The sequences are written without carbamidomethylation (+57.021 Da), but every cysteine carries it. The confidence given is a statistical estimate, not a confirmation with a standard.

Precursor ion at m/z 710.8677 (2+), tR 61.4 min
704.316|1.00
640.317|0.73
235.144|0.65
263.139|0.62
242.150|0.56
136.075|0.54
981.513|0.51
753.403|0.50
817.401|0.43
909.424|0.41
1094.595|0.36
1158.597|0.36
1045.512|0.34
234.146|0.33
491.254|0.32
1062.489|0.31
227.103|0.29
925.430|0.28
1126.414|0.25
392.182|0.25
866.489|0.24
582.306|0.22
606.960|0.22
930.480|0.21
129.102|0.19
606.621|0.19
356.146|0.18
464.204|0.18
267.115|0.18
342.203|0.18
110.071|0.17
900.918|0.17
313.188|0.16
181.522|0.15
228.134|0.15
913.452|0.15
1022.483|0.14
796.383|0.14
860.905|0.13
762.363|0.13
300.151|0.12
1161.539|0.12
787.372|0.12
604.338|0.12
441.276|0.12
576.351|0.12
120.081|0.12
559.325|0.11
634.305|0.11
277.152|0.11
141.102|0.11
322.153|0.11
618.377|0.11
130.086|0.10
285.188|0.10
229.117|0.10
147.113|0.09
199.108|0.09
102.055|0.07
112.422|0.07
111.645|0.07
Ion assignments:
322.15  y2
704.32  y6
817.40  y7
930.48  y8
1045.51  y9
1158.60  y10
263.14  b2
491.25  b4
604.34  b5
640.32  y6-CH4SO
753.40  y7-CH4SO
866.49  y8-CH4SO
913.45  y8-NH3
981.51  y9-CH4SO
1094.60  y10-CH4SO
235.14  a2
342.20  internal LDL
392.18  internal YLD
110.07  imm H
136.08  imm Y
Top hit: VYLDLLGTSHM[+15.9949]R (99%)
PTMs: oxidation on M11
Monoisotopic mass: 1419.7180 Da
Error: +2.0 ppm
Backbone bonds with an ion: 6 of 11
Source protein: FAD Malate-dehydrogenase (MDH-FAD) (TGME49_288500, S8GHC9)
Position in protein: 420-431
Organism: Toxoplasma gondii
Measured neutral mass: 1419.721 Da
Order not shown by the fragments: V1-Y2, G7-H10, M11-R12

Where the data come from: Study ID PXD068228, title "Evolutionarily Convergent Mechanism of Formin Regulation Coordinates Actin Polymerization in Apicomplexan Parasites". Sample: Toxoplasma gondii ME49. Sample details: strain: ME49; extract: in-gel tryptic digest. Digestion of the proteins employed trypsin. Note that the instrument was Orbitrap Eclipse.